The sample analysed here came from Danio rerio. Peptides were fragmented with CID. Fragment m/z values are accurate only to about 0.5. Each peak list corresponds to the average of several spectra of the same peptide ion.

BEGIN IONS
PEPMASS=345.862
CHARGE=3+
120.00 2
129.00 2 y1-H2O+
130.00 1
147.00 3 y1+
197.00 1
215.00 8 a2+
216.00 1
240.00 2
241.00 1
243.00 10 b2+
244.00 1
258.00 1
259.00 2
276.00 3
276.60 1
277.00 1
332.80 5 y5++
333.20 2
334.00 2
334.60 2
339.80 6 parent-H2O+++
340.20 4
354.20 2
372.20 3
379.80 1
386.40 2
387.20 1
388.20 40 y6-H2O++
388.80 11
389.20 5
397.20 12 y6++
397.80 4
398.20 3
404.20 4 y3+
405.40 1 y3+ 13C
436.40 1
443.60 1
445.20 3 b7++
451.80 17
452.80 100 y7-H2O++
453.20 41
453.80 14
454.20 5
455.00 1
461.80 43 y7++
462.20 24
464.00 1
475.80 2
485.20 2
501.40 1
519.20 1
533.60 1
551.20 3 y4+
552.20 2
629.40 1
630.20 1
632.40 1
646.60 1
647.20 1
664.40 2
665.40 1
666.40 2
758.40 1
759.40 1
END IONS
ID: IEELFKEK
Est. probability: 0.99
Elemental formula: C48H78N10O15; Theoretical neutral mass: 1034.5648 Da; Matched intensity: 56%; Order not fixed by the main ion series: K6-E7